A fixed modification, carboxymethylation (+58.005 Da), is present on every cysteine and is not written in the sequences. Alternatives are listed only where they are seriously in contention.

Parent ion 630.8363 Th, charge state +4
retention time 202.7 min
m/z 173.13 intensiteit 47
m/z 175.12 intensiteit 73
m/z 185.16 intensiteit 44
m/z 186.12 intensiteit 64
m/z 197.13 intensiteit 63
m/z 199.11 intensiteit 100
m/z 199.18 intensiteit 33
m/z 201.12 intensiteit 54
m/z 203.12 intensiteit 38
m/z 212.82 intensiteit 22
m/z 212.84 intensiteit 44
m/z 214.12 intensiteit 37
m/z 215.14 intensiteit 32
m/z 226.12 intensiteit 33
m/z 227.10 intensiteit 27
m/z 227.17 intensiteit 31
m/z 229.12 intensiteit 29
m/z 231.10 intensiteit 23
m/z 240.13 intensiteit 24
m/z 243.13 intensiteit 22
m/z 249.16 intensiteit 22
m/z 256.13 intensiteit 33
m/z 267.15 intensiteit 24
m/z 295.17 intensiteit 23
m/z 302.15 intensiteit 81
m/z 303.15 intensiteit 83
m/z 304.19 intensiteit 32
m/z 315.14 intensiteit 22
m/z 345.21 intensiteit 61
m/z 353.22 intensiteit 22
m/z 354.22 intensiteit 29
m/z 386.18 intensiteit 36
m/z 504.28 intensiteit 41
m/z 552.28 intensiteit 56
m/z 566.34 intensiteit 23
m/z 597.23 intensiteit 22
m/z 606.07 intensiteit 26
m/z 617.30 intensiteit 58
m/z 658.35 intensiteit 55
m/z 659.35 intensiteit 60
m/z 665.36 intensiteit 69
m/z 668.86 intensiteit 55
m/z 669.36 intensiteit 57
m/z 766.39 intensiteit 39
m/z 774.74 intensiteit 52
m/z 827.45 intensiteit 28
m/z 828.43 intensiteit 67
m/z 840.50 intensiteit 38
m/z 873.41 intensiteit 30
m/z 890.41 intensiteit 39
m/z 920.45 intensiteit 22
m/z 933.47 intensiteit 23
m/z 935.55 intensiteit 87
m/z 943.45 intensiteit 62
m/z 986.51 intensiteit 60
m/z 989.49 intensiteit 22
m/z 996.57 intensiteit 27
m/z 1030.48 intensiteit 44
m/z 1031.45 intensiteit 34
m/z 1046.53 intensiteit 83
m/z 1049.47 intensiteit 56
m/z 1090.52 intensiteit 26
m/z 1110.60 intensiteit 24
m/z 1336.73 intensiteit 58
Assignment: TPPASLYHGFLPENGVLRPEPTK (0.90)
PTMs: none; Theoretical neutral mass: 2519.3173 Da; Mass error: -0.5 ppm; Intensity explained: 19%; Cleavages seen: 7 of 22; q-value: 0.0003; Source protein: Synaptopodin (SYNPO, A0A8I3X673); Residues the ladder does not order: T1-P2, P3-H8, G9-L11, P12-E13, G15-V16, L17-E20, P21-K23
Annotated peaks: b2 = 199.11 | y4-17(2+) = 229.12 | y3 = 345.21 | y12(2+) = 668.86 | y12(2+) isotope = 669.36 | y21(3+) = 774.74 | y15(2+) = 827.45 | y7 = 840.50 | y9 = 996.57 | y10 = 1110.60 | y12 = 1336.73

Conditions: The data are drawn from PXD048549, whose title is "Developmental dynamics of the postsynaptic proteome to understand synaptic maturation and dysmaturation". The study's record names Callithrix jacchus and Mus musculus. Proteolysis was carried out with trypsin. Mass spectrometer Q Exactive HF-X, fragmentation HCD.